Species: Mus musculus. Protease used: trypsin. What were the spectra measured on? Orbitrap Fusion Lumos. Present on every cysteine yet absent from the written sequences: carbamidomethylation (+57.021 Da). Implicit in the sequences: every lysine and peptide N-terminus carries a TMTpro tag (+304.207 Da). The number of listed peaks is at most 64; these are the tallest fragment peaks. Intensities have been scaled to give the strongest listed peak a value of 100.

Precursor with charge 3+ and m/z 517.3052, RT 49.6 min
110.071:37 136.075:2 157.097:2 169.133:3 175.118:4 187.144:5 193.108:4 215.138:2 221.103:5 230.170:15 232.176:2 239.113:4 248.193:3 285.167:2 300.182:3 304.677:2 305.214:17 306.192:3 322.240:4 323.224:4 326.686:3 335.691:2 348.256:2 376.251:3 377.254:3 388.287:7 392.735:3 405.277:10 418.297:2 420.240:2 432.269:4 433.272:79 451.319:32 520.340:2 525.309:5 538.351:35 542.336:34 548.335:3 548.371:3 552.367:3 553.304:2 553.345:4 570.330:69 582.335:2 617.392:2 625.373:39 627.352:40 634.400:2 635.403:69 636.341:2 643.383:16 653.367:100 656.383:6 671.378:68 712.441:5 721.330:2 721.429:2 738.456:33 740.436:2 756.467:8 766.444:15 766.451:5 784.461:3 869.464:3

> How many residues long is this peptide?
8 residues.

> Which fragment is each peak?
ion	m/z
y_1	451.319
y_2	538.351
y_3	635.403
y_4	766.444
b_1	433.272
b_2	570.330
b_3	671.378
b_4	784.461
b_4++	392.735
y_2-H2O	520.340
y_3-H2O	617.392
b_2-NH3	553.304
b_3-H2O	653.367
b_4-H2O	766.451
a_1	405.277
a_2	542.336
a_3	643.383
a_4	756.467
TI-CO internal	187.144
TI internal	215.138
HT-H2O internal	221.103
HT internal	239.113
H immonium	110.071
intact tag	305.214

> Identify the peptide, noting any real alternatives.
QHTIMPSK
ID confidence: 0.99

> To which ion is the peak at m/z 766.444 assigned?
Peak at m/z 766.444, assigned y_4: the last 4 residues (MPSK), charge 1+.